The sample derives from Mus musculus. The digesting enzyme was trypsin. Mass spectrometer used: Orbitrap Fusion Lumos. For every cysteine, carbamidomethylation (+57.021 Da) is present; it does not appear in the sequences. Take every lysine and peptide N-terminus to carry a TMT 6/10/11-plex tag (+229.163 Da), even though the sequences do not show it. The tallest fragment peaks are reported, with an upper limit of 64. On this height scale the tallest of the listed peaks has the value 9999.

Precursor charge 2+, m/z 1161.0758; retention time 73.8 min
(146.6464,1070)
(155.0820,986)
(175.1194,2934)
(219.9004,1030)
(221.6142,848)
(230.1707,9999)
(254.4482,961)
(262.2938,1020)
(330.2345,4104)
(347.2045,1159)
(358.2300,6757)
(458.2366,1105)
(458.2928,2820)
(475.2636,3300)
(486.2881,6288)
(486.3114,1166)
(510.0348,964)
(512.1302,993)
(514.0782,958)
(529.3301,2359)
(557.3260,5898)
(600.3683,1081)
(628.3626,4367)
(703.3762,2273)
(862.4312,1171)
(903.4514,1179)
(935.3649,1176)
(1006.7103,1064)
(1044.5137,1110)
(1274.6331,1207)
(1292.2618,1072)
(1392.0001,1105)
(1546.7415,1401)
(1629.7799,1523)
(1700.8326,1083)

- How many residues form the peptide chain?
  Residue count: 20.

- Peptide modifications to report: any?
  Yes, record oxidation on M5.

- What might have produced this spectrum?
  QQAAM(ox)GSQGNLSAEVEQATR - 99%

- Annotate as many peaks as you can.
  - whole tag, 230.1707
- b1, 358.2300
- b2, 486.2881
- b3, 557.3260
- b4, 628.3626
- a1, 330.2345
- y4, 475.2636
- y1, 175.1194
- a2, 458.2928
- a3, 529.3301
- y6, 703.3762
- y16-CH4SO, 1629.7799
- y15, 1546.7415
- y12, 1274.6331
- y8, 903.4514
- y3, 347.2045
- y4-NH3, 458.2366
- y17-CH4SO, 1700.8326
- a4, 600.3683